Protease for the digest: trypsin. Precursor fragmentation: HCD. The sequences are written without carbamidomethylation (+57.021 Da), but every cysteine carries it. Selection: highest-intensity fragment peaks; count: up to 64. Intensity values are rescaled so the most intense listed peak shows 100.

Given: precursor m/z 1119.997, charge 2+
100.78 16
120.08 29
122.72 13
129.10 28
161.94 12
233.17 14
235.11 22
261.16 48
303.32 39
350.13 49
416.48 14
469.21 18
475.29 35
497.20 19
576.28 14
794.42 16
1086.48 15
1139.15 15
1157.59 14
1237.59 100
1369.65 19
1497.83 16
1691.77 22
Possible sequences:
- SFDFLM(ox)NMPNCDYLTLNK (prob. 50%)
- SFDFLMNM(ox)PNCDYLTLNK (prob. 40%)
Labelled peaks (best match):
| m/z | ion |
|---|---|
| 1237.59 | y10 |
| 350.13 | b3 |
| 261.16 | y2 |
| 475.29 | y4 |
| 120.08 | immonium F |
| 129.10 | y1-H2O |
| 235.11 | b2 |